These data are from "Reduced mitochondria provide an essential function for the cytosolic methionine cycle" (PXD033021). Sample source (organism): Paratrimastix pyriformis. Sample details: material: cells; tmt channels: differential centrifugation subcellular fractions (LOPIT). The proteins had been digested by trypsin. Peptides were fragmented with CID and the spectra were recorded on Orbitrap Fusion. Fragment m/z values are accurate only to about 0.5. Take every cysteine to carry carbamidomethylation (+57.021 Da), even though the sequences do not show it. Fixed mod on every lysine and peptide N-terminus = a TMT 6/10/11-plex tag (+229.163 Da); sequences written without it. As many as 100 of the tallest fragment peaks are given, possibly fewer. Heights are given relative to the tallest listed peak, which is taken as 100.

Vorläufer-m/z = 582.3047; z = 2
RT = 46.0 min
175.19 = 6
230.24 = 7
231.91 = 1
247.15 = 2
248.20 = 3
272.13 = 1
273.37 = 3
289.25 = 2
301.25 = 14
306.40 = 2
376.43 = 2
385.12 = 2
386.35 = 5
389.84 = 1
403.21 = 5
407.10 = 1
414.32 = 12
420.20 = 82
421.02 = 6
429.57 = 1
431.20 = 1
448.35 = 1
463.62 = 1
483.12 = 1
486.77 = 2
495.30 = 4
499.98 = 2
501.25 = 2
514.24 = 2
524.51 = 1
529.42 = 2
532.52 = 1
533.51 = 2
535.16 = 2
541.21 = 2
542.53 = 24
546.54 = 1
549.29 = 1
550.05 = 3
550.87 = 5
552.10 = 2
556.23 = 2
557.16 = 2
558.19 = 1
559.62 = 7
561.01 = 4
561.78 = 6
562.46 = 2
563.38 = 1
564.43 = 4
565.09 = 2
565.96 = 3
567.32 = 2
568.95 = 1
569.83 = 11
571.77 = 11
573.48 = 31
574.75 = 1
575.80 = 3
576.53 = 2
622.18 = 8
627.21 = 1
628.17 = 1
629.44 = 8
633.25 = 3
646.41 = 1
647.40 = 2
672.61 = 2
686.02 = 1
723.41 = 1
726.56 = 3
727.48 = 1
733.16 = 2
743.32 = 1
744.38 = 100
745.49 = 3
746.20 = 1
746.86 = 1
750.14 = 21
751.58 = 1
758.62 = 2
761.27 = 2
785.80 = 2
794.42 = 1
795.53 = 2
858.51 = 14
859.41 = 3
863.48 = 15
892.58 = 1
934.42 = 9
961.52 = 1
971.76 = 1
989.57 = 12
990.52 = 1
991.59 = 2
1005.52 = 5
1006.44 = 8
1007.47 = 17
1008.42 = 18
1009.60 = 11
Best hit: ALQSDNMR
Posterior probability: 99%
Monoisotopic mass: 1162.5967 Da
Precursor error: -1.6 ppm
Intensity explained: 58%
Cleavages seen: 7 of 7
Protein: Importin subunit alpha-2 (PAPYR_2964, A0ABQ8UQL1)
Protein's organism: Paratrimastix pyriformis
Measured neutral mass: 1162.595 Da
Fragment ions: 175.19 -> y(1), 273.37 -> a(1), 301.25 -> b(1), 386.35 -> a(2), 403.21 -> y(3)-NH3, 414.32 -> b(2), 420.20 -> y(3), 421.02 -> y(3) 13C, 542.53 -> b(3), 573.48 -> precursor-H2O++, 622.18 -> y(5), 629.44 -> b(4), 726.56 -> b(5)-H2O, 744.38 -> b(5), 745.49 -> b(5) 13C, 858.51 -> b(6), 859.41 -> b(6) 13C, 863.48 -> y(7), 989.57 -> b(7), 990.52 -> b(7) 13C